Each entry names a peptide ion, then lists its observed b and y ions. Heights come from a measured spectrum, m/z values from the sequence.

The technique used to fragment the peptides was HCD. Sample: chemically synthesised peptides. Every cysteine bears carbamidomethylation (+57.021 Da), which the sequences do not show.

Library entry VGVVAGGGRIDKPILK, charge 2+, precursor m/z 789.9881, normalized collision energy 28
147.113 27 y1
157.097 7 b2
256.166 54 b3
260.197 42 y2
355.234 13 b4
426.271 11 b5
470.334 64 y4
598.429 64 y5
603.851 15 b13++
612.875 22 y12++
660.393 24 b14++
662.409 22 y13++
711.943 15 y14++
716.935 57 b15++
740.454 12 y15++
981.548 100 b11
1096.684 8 y10
1109.643 69 b12
1153.705 27 y11
1224.742 35 y12
1319.779 22 b14
1323.811 7 y13

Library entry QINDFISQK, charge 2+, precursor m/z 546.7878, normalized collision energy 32
147.113 26 y1
242.150 10 b2
275.171 14 y2
356.193 2 b3
362.203 100 y3
471.220 1 b4
475.287 37 y4
618.288 2 b5
622.356 36 y5
737.383 23 y6
851.426 54 y7
946.463 1 b8
964.510 5 y8

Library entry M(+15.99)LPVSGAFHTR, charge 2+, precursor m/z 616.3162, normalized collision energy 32
175.119 6 y1
261.127 14 b2
276.167 3 y2
358.180 2 b3
388.196 5 y7++
413.226 4 y3
437.730 2 y8++
486.257 34 y9++
542.799 2 y10++
560.294 4 y4
631.331 4 y5
688.353 12 y6
775.385 49 y7
874.453 12 y8
971.506 100 y9

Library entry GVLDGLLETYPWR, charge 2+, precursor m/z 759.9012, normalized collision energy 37
157.097 27 b2
175.119 26 y1
270.181 7 b3
361.198 4 y2
385.208 5 b4
442.230 14 b5
458.251 54 y3
555.314 5 b6
621.314 30 y4
722.362 60 y5
851.405 77 y6
964.489 100 y7
1077.573 17 y8
1134.594 58 y9
1249.621 54 y10
1344.683 3 b12
1362.705 13 y11

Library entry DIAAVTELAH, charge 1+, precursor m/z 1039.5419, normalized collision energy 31
156.077 67 y1
227.114 54 y2
229.118 17 b2
300.155 59 b3
340.198 38 y3
371.193 100 b4
469.241 19 y4
470.261 54 b5
570.288 44 y5
571.309 22 b6
669.357 15 y6
700.351 34 b7
740.394 11 y7
811.431 7 y8
813.435 22 b8
884.472 13 b9

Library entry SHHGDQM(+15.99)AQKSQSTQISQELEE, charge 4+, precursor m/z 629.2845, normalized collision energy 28
148.060 100 y1
225.098 18 b2
277.103 27 y2
331.636 5 b6++
362.157 7 b3
390.187 7 y3
405.153 11 b7++
440.672 7 b8++
451.198 2 b12+++
504.701 10 b9++
513.892 6 b14+++
534.206 9 b5
556.578 33 b15+++
568.749 4 b10++
594.273 18 b16+++
612.265 4 b11++
623.283 23 b17+++
662.264 5 b6
665.969 5 b18+++
676.294 12 b12++
708.984 38 b19+++
719.810 9 b13++
734.320 2 y6
746.678 2 b20+++
770.334 16 b14++
809.299 4 b7
834.363 81 b15++
880.337 4 b8
890.905 47 b16++
934.421 17 b17++
998.451 13 b18++
1008.395 9 b9
1062.972 31 b19++

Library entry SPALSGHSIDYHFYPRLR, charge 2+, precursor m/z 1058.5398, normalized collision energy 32
175.119 27 y1
185.092 8 b2
256.129 30 b3
288.203 7 y2
541.357 15 y4
650.326 13 b7
704.420 11 y5
737.358 16 b8
802.410 9 y12++
830.921 12 y13++
851.489 10 y6
930.979 8 y15++
965.469 61 b10
966.497 26 y16++
988.548 8 y7
1015.024 9 y17++
1151.611 100 y8
1265.591 9 b12
1412.659 10 b13

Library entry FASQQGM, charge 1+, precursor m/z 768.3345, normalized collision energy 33
150.058 37 y1
207.080 24 y2
219.113 100 b2
306.145 19 b3
335.138 64 y3
434.203 27 b4
550.229 11 y5
562.262 16 b5

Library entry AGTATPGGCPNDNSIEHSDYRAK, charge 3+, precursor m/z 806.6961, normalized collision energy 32
230.114 10 b3
301.151 4 b4
402.198 11 b5
537.314 26 y4
739.373 9 y6
823.382 26 y14++
876.432 11 y7
903.397 5 y15++
931.908 10 y16++
960.419 11 y17++
1005.475 9 y8
1008.945 100 y18++
1059.469 11 y19++
1319.634 7 y11
1645.756 6 y14

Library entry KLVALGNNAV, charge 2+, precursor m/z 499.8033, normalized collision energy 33
118.086 40 y1
189.123 21 y2
242.186 13 b2
263.192 1 b5++
291.702 2 b6++
303.166 4 y3
341.255 45 b3
348.724 3 b7++
405.745 29 b8++
412.292 35 b4
441.264 13 b9++
474.231 2 y5
525.376 77 b5
582.397 23 b6
587.315 2 y6
658.352 3 y7
696.440 67 b7
810.483 100 b8
881.520 24 b9

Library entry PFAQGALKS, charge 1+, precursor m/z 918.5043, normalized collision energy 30
245.128 39 b2
316.166 59 b3
444.224 59 b4
475.287 40 y5
501.246 22 b5
572.283 100 b6
674.383 40 y7
685.367 69 b7
813.462 24 b8

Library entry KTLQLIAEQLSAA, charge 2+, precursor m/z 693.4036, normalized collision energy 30
161.092 54 y2
230.150 4 b2
248.124 34 y3
343.234 7 b3
349.234 5 b6++
361.208 10 y4
384.753 9 b7++
449.274 27 b8++
471.293 13 b4
489.267 7 y5
513.303 28 b9++
569.845 11 b10++
584.377 38 b5
613.361 21 b11++
618.309 3 y6
648.880 4 b12++
689.346 3 y7
697.461 98 b6
768.498 47 b7
802.430 2 y8
897.540 58 b8
1025.599 100 b9
1138.683 30 b10

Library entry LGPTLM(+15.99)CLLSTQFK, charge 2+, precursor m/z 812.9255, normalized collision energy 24
147.113 3 y1
171.113 2 b2
294.181 10 y2
369.213 5 b4
422.240 5 y3
482.297 8 b5
523.287 9 y4
610.320 23 y5
628.823 2 y10++
629.333 5 b6
723.404 11 y6
727.873 100 y12++
756.383 30 y13++
789.363 2 b7
836.488 5 y7
902.447 5 b8
996.518 14 y8
1015.531 8 b9
1102.563 2 b10
1143.554 24 y9
1256.638 8 y10
1331.670 2 b12
1357.685 3 y11
1478.738 1 b13

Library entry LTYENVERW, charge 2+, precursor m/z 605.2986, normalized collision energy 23
205.097 11 y1
215.139 45 b2
361.198 15 y2
490.241 29 y3
498.233 55 y7++
503.254 15 b8++
507.245 9 b4
548.757 13 y8++
589.309 15 y4
621.288 5 b5
703.352 47 y5
720.356 5 b6
832.395 38 y6
849.399 4 b7
995.458 100 y7
1005.500 13 b8
1096.506 24 y8